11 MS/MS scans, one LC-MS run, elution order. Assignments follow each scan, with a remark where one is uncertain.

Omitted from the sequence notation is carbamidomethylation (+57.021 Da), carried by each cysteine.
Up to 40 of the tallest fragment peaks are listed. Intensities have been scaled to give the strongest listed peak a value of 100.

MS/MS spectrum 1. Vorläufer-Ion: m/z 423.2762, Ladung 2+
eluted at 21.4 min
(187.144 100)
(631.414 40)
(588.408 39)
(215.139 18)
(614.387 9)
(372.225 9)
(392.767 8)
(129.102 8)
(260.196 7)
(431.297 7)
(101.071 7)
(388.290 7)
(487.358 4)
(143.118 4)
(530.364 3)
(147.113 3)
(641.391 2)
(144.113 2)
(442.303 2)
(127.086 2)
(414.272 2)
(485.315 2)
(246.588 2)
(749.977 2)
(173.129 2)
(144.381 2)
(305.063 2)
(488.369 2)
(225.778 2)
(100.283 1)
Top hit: TLTVK(carb)LK
Estimated confidence: 0.90
Matched intensity: 69%; Residues the ladder does not order: T1-L2
Ions assigned:
y1-H2O	129.102
y1	147.113
a2	187.144
b2	215.139
y2	260.196
internal TVK(carb)	372.225
precursor-H2O++	414.272
y3	431.297
y4	530.364
y5-NH3	614.387
y5	631.414

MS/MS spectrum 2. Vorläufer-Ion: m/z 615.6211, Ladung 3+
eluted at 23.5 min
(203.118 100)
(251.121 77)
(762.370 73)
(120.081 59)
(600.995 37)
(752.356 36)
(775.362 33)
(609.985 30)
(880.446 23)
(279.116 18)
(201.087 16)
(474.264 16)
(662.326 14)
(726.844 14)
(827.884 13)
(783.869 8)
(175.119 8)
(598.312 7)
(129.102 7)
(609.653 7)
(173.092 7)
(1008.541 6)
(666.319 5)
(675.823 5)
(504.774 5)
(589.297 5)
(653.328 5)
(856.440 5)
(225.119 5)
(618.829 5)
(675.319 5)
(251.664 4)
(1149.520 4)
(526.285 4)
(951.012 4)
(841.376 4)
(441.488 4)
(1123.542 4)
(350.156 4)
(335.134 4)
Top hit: unidentified

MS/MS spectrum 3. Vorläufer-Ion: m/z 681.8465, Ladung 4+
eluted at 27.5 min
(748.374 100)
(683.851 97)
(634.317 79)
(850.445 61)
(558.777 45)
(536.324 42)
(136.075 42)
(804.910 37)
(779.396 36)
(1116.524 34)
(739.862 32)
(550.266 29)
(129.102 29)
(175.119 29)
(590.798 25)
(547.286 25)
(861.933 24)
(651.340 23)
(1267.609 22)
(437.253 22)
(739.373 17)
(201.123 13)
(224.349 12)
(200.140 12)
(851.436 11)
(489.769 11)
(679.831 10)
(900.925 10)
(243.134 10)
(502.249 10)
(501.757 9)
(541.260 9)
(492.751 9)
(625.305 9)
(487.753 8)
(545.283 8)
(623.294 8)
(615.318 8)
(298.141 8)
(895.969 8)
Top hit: LN(deam)HKPFTYNIEVSSDKAQDVYVR
Estimated confidence: 0.85
Matched intensity: 85%; Residues the ladder does not order: L1-Y8, Y21-V22
Ions assigned:
imm Y	136.075
y1	175.119
internal KA	200.140
a2	201.123
internal IE	243.134
y3	437.253
y8++	489.769
b8-H2O++	492.751
b8++	501.757
y4	536.324
y9++	547.286
b9-NH3++	550.266
b9++	558.777
y10++	590.798
b10++	615.318
y11-H2O++	625.305
y11++	634.317
y5	651.340
b11++	679.831
y12++	683.851
y13-H2O++	739.373
y13-NH3++	739.862
y13++	748.374
y6	779.396
y14++	804.910
y7	850.445
y15++	861.933
y11	1267.609

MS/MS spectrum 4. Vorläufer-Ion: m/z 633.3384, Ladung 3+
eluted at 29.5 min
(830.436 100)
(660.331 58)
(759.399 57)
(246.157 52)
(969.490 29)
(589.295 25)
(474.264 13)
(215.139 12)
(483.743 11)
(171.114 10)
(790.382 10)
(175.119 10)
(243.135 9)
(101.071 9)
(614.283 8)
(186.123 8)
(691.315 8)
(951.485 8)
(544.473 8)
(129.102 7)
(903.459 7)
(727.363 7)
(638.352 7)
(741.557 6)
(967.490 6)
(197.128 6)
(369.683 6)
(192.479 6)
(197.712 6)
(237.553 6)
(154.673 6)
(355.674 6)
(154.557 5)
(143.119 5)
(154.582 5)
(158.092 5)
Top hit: ELLKN(deam)GAQNVAVADLDAR
Estimated confidence: 0.75
Not ruled out: ELLKNGAQN(deam)VAVADLDAR - 0.10
Ions assigned (best match):
imm Q	101.071
internal VA-CO	143.119
y1-NH3	158.092
internal VA	171.114
y1	175.119
a2	215.139
b2	243.135
y2	246.157
y4	474.264
y5	589.295
b6-H2O	638.352
y6	660.331
y7	759.399
y8	830.436
b9-H2O	951.485
b9	969.490

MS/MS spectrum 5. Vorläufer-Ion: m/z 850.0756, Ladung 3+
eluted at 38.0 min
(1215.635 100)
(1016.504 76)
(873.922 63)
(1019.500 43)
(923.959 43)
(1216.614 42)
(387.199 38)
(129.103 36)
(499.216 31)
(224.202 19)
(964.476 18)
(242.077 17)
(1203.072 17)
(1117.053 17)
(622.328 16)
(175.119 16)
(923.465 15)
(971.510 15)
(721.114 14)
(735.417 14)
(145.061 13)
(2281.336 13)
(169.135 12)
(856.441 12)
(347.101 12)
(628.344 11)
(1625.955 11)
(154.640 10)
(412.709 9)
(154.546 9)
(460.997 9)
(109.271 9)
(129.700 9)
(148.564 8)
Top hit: GSN(deam)GSIWVCEGGKPVYEVQIPDR
Estimated confidence: 0.90
Matched intensity: 56%; Residues the ladder does not order: G1-S2, N3-I6, C9-K13, P14-V15, E17-V18, Q19-I20, P21-D22
Ions assigned:
b2	145.061
y1	175.119
b3-H2O	242.077
internal CEG	347.101
y3	387.199
b6-H2O	499.216
y5	628.344
y7	856.441
y15++	873.922
y16++	923.465
y17++	1016.504
y8	1019.500
y10	1215.635

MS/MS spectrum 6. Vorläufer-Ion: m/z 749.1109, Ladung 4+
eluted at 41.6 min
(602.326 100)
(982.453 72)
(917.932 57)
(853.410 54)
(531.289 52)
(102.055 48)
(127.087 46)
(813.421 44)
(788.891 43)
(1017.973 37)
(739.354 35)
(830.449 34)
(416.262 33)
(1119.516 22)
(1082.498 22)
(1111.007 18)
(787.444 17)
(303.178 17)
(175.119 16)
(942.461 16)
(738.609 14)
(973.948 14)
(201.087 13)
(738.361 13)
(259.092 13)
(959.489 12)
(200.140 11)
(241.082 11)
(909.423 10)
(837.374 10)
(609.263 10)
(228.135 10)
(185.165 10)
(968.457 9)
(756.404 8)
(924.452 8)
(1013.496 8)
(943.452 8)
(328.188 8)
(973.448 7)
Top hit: NLEHDLDNLREQVEEEAEGK(carb)ADIQR
Estimated confidence: 0.90
Matched intensity: 84%; Residues the ladder does not order: N1-L2, E3-D5, L6-D7, N8-Q12
Ions assigned:
imm E	102.055
y1	175.119
a2	200.140
internal EA	201.087
b2	228.135
internal EE-H2O	241.082
internal EE	259.092
y2	303.178
y3	416.262
y4	531.289
y5	602.326
b5	609.263
b12++	739.354
y6-NH3	756.404
b13++	788.891
y7-NH3	813.421
y7	830.449
b7	837.374
b14++	853.410
b15-NH3++	909.423
b15++	917.932
y8-NH3	942.461
y8	959.489
b16-H2O++	973.448
b16-NH3++	973.948
b16++	982.453
y9-NH3	1013.496
b17++	1017.973
b18++	1082.498
b19++	1111.007

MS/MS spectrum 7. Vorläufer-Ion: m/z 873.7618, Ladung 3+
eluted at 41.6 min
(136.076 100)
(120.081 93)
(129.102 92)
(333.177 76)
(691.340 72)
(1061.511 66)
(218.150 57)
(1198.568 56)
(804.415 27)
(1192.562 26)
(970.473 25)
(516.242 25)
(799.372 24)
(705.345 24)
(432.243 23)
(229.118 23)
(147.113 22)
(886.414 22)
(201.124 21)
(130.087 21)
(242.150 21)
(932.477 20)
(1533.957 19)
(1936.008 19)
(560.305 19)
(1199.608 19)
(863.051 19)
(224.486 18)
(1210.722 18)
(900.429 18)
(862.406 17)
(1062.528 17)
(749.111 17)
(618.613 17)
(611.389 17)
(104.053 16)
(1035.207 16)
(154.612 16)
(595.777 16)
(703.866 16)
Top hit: KIQQIEN(deam)DLDQTMEQLMQVN(deam)AK
Estimated confidence: 0.90
Matched intensity: 58%; Residues the ladder does not order: K1-I5, E6-D8, L9-D10, Q11-T12
Ions assigned:
imm M	104.053
y1-H2O	129.102
y1-NH3	130.087
y1	147.113
y2-NH3	201.124
y2	218.150
internal DL	229.118
internal IQ	242.150
y3	333.177
y4	432.243
y5	560.305
b5	611.389
y6	691.340
b12-H2O++	705.345
y7	804.415
y8	932.477
b8	970.473
y9	1061.511
y10	1192.562
b10	1198.568

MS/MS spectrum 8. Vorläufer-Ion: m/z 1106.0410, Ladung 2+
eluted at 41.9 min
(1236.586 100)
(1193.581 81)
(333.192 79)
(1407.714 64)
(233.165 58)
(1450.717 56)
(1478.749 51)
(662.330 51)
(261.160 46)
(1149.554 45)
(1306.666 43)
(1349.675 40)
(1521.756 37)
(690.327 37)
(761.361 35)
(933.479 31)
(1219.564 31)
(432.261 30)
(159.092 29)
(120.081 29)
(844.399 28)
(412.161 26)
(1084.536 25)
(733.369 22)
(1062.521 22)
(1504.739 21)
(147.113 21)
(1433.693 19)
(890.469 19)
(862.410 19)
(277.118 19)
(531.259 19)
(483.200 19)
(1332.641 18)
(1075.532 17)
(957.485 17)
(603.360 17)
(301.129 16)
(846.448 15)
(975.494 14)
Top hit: LFEGGWATLSSESNEK(carb)VWK
Estimated confidence: 0.90
Matched intensity: 73%; Residues the ladder does not order: L1-F2, E3-W6, N14-E15
Ions assigned:
imm F	120.081
y1	147.113
imm W	159.092
a2	233.165
b2	261.160
internal FE	277.118
internal GGW	301.129
y2	333.192
y3	432.261
y4	603.360
a6	662.330
b6	690.327
a7	733.369
b7	761.361
b8-H2O	844.399
y6	846.448
b8	862.410
y7	933.479
b9-H2O	957.485
b9	975.494
b10	1062.521
b11	1149.554
y10-NH3	1219.564
y10	1236.586
y11-NH3	1332.641
y11	1349.675
y12-NH3	1433.693
y12	1450.717
y13-NH3	1504.739
y13	1521.756

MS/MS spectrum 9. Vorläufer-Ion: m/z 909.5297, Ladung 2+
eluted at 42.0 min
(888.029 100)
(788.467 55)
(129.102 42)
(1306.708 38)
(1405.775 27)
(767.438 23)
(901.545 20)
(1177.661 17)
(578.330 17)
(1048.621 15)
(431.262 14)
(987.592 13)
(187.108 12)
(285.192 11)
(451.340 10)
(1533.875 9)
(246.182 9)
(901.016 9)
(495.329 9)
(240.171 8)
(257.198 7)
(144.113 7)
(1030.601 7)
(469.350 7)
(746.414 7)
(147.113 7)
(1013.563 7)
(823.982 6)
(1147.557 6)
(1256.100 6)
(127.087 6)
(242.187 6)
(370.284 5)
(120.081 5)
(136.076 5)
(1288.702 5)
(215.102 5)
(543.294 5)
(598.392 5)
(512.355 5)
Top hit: unassigned

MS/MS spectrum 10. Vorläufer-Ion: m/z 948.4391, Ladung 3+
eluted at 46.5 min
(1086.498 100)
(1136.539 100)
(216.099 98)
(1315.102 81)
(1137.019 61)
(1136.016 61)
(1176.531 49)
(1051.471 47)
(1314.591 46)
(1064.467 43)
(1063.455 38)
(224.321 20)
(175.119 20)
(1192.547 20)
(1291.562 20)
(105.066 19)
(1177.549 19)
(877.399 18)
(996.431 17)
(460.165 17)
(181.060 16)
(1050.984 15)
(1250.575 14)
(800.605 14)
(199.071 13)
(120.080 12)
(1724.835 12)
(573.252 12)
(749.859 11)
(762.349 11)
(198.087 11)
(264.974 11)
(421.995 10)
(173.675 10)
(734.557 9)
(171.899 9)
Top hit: SQEDLVAYFREDVDLN(deam)AFNMYFR
Estimated confidence: 0.85
Matched intensity: 62%; Residues the ladder does not order: S1-Q2, E3-D4, Y8-V13, N16-A17, F18-F22
Ions assigned:
imm F	120.080
y1	175.119
b2-H2O	198.087
b2-NH3	199.071
b2	216.099
b4	460.165
b5	573.252
y6	877.399
y16++	1050.984
y8	1063.455
y8 13C	1064.467
y17++	1086.498
y18++	1136.016
y9	1176.531
b10-NH3	1192.547
y10	1291.562
y21++	1314.591
y21++ 13C	1315.102

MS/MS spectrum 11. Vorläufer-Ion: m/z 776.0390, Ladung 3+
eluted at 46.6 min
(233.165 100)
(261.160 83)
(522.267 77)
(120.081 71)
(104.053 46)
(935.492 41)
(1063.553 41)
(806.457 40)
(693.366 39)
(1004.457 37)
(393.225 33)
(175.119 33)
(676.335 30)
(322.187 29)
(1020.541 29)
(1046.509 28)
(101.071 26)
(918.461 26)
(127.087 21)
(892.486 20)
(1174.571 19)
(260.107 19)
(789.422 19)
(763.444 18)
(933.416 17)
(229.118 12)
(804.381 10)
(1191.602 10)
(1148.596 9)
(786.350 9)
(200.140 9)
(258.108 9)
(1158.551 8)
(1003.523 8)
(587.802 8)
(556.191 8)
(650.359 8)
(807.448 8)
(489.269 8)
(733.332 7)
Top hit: FLVEEDAEAMQQELK(carb)EAFR
Estimated confidence: 0.90
Matched intensity: 86%; Residues the ladder does not order: F1-L2, V3-E4, E5-D6
Ions assigned:
imm Q	101.071
imm M	104.053
imm F	120.081
y1	175.119
internal VE	229.118
a2	233.165
internal QE	258.108
internal MQ	260.107
b2	261.160
y2	322.187
y3	393.225
b4	489.269
y4	522.267
y9-NH3++	587.802
y5-NH3	676.335
y5	693.366
b6	733.332
y6-NH3	789.422
b7	804.381
y6	806.457
y7-NH3	918.461
b8	933.416
y7	935.492
b9	1004.457
y8-NH3	1046.509
y8	1063.553
y9-NH3	1174.571
y9	1191.602

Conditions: Species sampled: Periplaneta americana. Conditions of this sample: material: brain tissue; treatment: commercial pesticide (Laxman Rekha). Enzyme used for proteolysis: trypsin. The instrument in this experiment was Q Exactive; ions were fragmented by HCD.